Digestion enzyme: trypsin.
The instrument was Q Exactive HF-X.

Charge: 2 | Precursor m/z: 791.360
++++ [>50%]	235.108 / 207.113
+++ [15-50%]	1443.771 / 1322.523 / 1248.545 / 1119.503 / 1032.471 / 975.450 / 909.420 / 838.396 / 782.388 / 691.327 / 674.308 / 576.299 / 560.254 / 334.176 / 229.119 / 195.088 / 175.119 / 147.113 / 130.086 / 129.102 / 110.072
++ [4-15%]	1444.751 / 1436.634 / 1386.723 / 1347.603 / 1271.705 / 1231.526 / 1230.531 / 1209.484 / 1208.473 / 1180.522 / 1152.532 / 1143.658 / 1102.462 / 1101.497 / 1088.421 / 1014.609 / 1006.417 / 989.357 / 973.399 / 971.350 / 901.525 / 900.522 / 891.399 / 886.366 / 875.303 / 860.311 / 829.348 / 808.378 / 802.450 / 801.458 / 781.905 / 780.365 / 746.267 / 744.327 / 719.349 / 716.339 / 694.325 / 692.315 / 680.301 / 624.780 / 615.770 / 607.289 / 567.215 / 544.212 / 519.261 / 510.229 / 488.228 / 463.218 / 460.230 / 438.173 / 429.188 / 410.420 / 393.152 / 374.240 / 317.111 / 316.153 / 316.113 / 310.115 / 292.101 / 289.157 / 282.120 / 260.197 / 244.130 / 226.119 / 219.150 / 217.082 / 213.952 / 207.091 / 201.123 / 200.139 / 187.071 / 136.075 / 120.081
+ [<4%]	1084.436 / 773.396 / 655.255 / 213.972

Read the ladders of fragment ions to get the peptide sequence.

The uncharged mass of the precursor at m/z 791.360 (2+) is 1580.705 Da.

y-ion ladder, read starting at the C-terminus, from H2O plus a proton (19.018):
y1 147.113: +128.095 = K
y2 260.197: +113.084 = L/I
y3 374.240: +114.043 = N
y5 576.299: +202.059 = possibly A + M, or D + S (order not shown)
y6 691.327: +115.028 = D
y7 838.396: +147.069 = F
y8 975.450: +137.054 = H
y9 1032.471: +57.021 = G
y10 1119.503: +87.032 = S
y11 1248.545: +129.042 = E
y12 1347.603: +99.058 = V
The whole peptide (MH+) lies 234.11 above the last y ion, matching possibly A + Y, or F + S, or H + P (order not shown)

b ladder from the N-terminus, baseline proton = 1.007:
b2 235.108: +234.101 = possibly A + Y, or F + S, or H + P (order not shown)
b3 334.176: +99.068 = V
b4 463.218: +129.042 = E
b 744.327: +281.109 = an unresolved gap
b 891.399: +147.072 = F
b 1006.417: +115.018 = D
b 1208.473: +202.056 = possibly D + S (order not shown)
b 1322.523: +114.050 = N
Beyond the last b ion, up to the whole peptide (MH+, less water): 241.18 = possibly K + L/I (order not shown)

Together the steps give (234.101 Da)VESGHFD(202.056 Da)NLK, with each open stretch written as its mass. Any L could be I.

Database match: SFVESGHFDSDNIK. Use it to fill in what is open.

Gap 234.101 -> SF (234.100)
Gap 202.056 -> SD (202.059)
Total: 1580.711 Da calculated, 1580.705 Da from the precursor.

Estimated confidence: 0.99
Ions assigned: y1 at 147.113 | y2 at 260.197 | y3 at 374.240 | y5 at 576.299 | y6 at 691.327 | y7 at 838.396 | y8 at 975.450 | y8 2+ at 488.228 | y9 at 1032.471 | y10 at 1119.503 | y10 2+ at 560.254 | y11 at 1248.545 | y11 2+ at 624.780 | y12 at 1347.603 | y12 2+ at 674.308 | b2 at 235.108 | b3 at 334.176 | b4 at 463.218 | b7 at 744.327 | b8 at 891.399 | b9 at 1006.417 | b11 at 1208.473 | b12 at 1322.523 | y1-H2O at 129.102 | y1-NH3 at 130.086 | y10-H2O at 1101.497 | y10-NH3 at 1102.462 | y11-H2O at 1230.531 | y11-NH3 at 1231.526 | y11-H2O 2+ at 615.770 | a2 at 207.113 | a7 at 716.339 | internal VE-CO at 201.123 | internal ES at 217.082 | internal VE at 229.119 | internal SGH at 282.120 | internal SDN at 317.111 | internal SGHF at 429.188 | imm H at 110.072 | imm F at 120.081 | b11 iso1 at 1209.484
Probable second peptide in the scan: HGDQELVQSNAILR/2 at m/z 790.41, with y1 at 175.119 | b2 at 195.088 | b3 at 310.115 | b4 at 438.173 | b5 at 567.215 | b6 at 680.301 | y7 at 801.458 | y8 at 900.522